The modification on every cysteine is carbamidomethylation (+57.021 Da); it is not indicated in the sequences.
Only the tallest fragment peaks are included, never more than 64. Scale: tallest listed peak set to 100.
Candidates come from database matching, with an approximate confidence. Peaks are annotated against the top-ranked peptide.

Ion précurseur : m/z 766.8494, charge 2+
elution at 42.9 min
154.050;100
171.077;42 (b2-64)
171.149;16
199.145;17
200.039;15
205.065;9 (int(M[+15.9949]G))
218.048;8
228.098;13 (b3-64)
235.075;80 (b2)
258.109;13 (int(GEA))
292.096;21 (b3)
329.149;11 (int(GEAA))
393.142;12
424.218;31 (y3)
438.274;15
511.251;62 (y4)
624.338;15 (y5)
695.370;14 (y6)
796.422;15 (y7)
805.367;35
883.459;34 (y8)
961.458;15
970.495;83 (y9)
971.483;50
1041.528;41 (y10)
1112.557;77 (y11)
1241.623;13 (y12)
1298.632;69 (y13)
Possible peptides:
#1 SM[+15.9949]GEAASSTALSNYK [99%]
PTMs: oxidation on M2
Formula: C62H101N17O26S
Precursor error: +1.2 ppm
Bonds covered: 11 of 14

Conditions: Sample details: organism: Thalassiosira pseudonana; strain: CCMP1335; material: whole cells; treatment: cobalt added (no zinc); time: log phase; medium: EDTA-buffered trace metal seawater medium. The proteins were cleaved with trypsin. Spectra from Q Exactive.